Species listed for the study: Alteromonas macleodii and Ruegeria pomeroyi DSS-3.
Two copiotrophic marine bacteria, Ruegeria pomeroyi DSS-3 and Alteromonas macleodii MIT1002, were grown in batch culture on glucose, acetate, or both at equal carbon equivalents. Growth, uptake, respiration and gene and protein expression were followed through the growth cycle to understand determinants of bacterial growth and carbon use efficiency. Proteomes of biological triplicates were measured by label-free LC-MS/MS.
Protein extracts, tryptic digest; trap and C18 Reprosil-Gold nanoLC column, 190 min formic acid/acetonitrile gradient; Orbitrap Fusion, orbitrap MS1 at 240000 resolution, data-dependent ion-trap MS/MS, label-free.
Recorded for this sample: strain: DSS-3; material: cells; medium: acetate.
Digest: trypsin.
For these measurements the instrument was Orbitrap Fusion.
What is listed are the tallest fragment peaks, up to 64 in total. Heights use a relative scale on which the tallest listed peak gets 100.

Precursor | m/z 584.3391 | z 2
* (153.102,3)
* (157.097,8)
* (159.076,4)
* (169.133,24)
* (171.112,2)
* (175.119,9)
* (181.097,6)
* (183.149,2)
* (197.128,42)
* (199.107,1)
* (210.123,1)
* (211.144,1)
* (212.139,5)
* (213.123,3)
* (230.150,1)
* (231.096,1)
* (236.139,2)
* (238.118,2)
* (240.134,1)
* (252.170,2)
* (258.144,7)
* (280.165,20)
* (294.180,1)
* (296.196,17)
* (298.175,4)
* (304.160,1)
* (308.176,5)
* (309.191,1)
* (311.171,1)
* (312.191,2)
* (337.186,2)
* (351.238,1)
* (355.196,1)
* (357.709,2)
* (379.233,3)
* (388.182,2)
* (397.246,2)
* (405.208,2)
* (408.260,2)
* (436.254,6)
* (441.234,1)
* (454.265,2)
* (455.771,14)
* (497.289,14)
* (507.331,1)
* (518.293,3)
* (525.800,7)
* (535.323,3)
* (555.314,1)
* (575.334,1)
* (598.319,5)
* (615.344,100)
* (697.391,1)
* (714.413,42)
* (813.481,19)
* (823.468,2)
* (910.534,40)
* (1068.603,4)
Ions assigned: [(175.119, "y1+"), (304.160, "y2+"), (405.208, "y3+"), (518.293, "y4+"), (615.344, "y5+"), (308.176, "y5++"), (714.413, "y6+"), (357.709, "y6++"), (813.481, "y7+"), (910.534, "y8+"), (455.771, "y8++"), (1068.603, "y10+"), (157.097, "b2+"), (258.144, "b3+"), (355.196, "b4+"), (454.265, "b5+"), (388.182, "y3-NH3+"), (598.319, "y5-NH3+"), (697.391, "y6-NH3+"), (497.289, "y9-H2O++"), (525.800, "y10-H2O++"), (240.134, "b3-H2O+"), (337.186, "b4-H2O+"), (436.254, "b5-H2O+"), (535.323, "b6-H2O+"), (230.150, "a3+"), (575.334, "parent-H2O++"), (159.076, "internal GT"), (169.133, "internal PV-CO"), (171.112, "internal TP-CO"), (181.097, "internal TP-H2O"), (183.149, "internal PL-CO"), (197.128, "internal PV"), (199.107, "internal TP"), (211.144, "internal PL"), (231.096, "internal TE"), (280.165, "internal TPV-H2O"), (294.180, "internal PLT-H2O"), (296.196, "internal PVV"), (298.175, "internal TPV"), (312.191, "internal PLT"), (397.246, "internal TPVV"), (441.234, "internal PLTE")]
Match: VGTPVVPLTER [0.99]
Chemical formula: C52H90N14O16
Monoisotopic mass: 1166.6659 Da
Backbone bonds with an ion: 10 of 10
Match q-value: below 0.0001
Species: Ruegeria pomeroyi
Neutral mass: 1166.664 Da